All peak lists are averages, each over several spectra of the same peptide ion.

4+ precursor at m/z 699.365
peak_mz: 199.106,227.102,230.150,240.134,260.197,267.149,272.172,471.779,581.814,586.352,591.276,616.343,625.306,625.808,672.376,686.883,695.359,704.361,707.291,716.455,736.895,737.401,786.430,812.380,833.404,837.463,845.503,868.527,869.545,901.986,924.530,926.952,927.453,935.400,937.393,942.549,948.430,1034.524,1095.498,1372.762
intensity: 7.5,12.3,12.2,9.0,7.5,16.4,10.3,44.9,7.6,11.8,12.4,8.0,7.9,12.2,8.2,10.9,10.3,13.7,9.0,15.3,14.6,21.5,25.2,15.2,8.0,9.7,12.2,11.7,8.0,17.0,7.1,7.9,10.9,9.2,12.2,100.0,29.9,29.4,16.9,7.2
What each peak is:
260.197 → y2 +LK
716.455 → y6
845.503 → y7 +E
942.549 → y8 +P
471.779 → y8^2
586.352 → y10^2 +TK
672.376 → y12^2 +GD
736.895 → y13^2 +E
786.430 → y14^2 +V
616.343 → y16^3 +FK
591.276 → b5
704.361 → b6 +I
833.404 → b7 +E
948.430 → b8 +D
1095.498 → b9 +F
812.380 → b14^2
926.952 → b16^2 +TK
240.134 → b2-H2O
230.150 → a2
199.106 → PE-CO internal
227.102 → PE internal
737.401 → y13^2+i
927.453 → b16^2+i
Potential peptides:
#1 KEEGFIEDFKVEGDTKPELELTLK, probability 99%
Formula: C126H200N28O43
Theoretical neutral mass: 2793.4324 Da
Intensity explained: 68%
Source protein: Small ribosomal subunit protein uS8 (rpsH, P0A7W7)
Residues the ladder does not order: K1-F5, G13-D14, T15-K16, L19-T22, L23-K24

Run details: Organism: Escherichia coli. The experiment used HCD for fragmentation.